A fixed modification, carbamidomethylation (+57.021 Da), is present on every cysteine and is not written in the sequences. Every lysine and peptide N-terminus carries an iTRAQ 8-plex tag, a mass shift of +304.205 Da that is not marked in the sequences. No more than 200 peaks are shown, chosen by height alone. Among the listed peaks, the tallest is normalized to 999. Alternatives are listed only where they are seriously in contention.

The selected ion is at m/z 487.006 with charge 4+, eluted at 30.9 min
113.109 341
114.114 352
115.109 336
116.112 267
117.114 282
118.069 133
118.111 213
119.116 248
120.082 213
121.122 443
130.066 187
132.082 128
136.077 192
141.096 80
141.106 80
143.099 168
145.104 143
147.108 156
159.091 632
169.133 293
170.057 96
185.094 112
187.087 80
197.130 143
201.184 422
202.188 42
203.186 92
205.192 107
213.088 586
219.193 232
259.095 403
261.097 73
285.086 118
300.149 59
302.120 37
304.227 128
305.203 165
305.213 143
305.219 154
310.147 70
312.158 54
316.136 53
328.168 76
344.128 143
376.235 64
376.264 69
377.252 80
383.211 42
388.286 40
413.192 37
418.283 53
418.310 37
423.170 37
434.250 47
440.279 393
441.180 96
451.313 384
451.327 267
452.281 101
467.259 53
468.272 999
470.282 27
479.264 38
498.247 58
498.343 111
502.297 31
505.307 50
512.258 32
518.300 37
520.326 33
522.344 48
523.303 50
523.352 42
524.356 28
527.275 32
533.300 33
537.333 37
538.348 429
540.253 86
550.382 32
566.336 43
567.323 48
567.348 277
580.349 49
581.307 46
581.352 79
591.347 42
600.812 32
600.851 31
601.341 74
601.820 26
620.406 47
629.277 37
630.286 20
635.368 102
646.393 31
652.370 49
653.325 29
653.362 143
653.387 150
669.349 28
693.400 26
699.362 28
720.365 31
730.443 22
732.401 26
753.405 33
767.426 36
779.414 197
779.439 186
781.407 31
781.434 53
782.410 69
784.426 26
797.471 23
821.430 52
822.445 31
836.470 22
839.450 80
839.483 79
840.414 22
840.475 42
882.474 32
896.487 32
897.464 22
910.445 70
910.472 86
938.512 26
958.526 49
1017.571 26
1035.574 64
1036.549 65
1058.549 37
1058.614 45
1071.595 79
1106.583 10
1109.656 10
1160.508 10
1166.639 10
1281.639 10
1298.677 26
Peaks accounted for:
mz,ion
451.313,y1 +K
538.348,y2 +S
653.387,y3 +D
839.450,y4 +W
938.512,y5 +V
1035.574,y6 +P
518.300,y6^2
1281.639,y8 +DM
468.272,b1 +Y
567.348,b2 +V
779.414,b4 +PD
910.472,b5 +M
1106.583,b7 +PV
635.368,y3-18
821.430,y4-18
1017.571,y6-18
646.393,b3-18
440.279,a1
328.168,MPV internal
344.128,PDM internal
441.180,PDMP internal
136.077,immonium Y
159.091,immonium W
305.213,whole tag
113.109,reporter ion
114.114,reporter ion
115.109,reporter ion
116.112,reporter ion
117.114,reporter ion
118.111,reporter ion
119.116,reporter ion
121.122,reporter ion
Best match: YVPDMPVWDSK
P(correct): 99%
Formula: C76[13C]14H137N19[15N]2O24S | Monoisotopic mass: 1944.0276 Da | Share of listed intensity explained: 45% | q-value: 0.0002 | Stretches of unproven order: none

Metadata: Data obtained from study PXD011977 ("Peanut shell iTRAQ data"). The analysed material came from Arachis hypogaea. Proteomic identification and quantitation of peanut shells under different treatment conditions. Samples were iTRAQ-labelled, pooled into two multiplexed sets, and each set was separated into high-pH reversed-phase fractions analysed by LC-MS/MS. Sample conditions: run type: fraction series; material: shell; extract: high-pH reversed-phase peptide fraction; itraq channels: mixed treatment conditions. enzyme=trypsin. Acquisition was done on TripleTOF 5600.